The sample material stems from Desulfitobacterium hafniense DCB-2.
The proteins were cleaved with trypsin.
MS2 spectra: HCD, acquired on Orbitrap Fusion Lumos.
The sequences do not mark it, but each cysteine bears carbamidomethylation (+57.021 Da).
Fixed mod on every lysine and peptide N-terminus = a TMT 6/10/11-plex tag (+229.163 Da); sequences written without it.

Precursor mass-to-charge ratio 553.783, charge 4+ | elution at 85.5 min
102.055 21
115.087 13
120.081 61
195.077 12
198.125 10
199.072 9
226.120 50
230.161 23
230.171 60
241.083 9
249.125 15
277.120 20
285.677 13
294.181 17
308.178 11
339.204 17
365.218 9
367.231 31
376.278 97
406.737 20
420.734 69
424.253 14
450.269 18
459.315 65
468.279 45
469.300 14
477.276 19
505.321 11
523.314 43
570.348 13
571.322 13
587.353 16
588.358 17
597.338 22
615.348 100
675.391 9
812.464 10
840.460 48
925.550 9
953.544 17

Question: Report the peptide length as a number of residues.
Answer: Residues: 14.

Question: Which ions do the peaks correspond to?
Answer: 102.055 (immonium E); 120.081 (immonium F); 198.125 (int(PQ-CO)); 226.120 (int(PQ)); 230.171 (intact tag); 249.125 (int(TF)); 277.120 (int(FE)); 308.178 (b3++); 339.204 (int(PQI)); 367.231 (b1); 376.278 (y1); 420.734 (b5++); 450.269 (b2-H2O); 459.315 (y2-CH4SO); 468.279 (b2); 477.276 (b6++); 523.314 (y2); 587.353 (a3); 588.358 (y3-CH4SO); 597.338 (b3-H2O); 615.348 (b3); 675.391 (y4-CH4SO); 812.464 (a5); 840.460 (b5); 925.550 (a6); 953.544 (b6)

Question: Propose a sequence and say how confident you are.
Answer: {"HTFPQIFEEDSEM[Oxidation]K": "99%"}

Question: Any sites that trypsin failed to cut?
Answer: None were missed.

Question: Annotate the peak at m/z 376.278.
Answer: The annotation at m/z 376.278 is y1, which stands for the last residue (K), charge 1+.

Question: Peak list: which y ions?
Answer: y1 and y2.